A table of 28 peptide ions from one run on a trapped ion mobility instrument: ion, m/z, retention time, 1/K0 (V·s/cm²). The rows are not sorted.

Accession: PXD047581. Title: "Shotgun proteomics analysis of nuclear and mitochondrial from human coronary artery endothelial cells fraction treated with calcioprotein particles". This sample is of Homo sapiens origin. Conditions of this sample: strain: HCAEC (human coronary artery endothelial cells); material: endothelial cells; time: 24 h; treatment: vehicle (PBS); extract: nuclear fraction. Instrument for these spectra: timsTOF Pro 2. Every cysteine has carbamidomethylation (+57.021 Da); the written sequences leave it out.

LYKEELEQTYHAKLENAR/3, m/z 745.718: 18.1 min, 1/K0 0.987
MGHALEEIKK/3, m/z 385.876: 8.9 min, 1/K0 0.700
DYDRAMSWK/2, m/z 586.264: 16.1 min, 1/K0 0.882
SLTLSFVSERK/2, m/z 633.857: 25.2 min, 1/K0 0.963
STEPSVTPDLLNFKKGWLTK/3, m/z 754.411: 39.9 min, 1/K0 0.913
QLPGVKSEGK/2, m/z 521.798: 8.5 min, 1/K0 0.893
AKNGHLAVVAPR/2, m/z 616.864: 8.8 min, 1/K0 0.946
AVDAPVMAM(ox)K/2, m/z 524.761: 22.2 min, 1/K0 0.841
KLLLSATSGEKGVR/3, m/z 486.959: 12.2 min, 1/K0 0.844
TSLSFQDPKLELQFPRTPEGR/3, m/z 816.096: 38.1 min, 1/K0 1.026
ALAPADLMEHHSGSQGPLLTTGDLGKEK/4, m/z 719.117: 31.3 min, 1/K0 1.006
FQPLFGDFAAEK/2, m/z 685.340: 41.1 min, 1/K0 0.938
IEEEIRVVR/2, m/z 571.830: 15.5 min, 1/K0 0.905
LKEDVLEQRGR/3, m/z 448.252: 9.9 min, 1/K0 0.755
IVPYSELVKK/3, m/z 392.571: 20.0 min, 1/K0 0.725
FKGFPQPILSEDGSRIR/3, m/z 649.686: 29.0 min, 1/K0 0.968
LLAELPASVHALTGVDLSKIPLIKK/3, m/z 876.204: 47.4 min, 1/K0 1.152
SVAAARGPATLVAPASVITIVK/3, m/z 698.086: 41.5 min, 1/K0 1.022
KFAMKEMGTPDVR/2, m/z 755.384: 15.8 min, 1/K0 1.022
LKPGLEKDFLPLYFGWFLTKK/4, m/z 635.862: 50.1 min, 1/K0 0.940
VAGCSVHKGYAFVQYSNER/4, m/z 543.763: 15.6 min, 1/K0 0.859
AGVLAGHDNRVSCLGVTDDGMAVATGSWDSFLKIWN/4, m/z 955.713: 51.3 min, 1/K0 1.137
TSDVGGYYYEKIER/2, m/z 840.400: 20.0 min, 1/K0 1.127
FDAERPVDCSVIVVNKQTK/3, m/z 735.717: 22.9 min, 1/K0 0.988
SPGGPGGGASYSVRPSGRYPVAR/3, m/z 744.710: 14.8 min, 1/K0 0.952
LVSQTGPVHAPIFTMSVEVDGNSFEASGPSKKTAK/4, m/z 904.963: 36.9 min, 1/K0 1.059
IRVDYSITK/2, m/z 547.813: 16.8 min, 1/K0 0.864
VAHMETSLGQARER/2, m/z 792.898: 9.6 min, 1/K0 1.065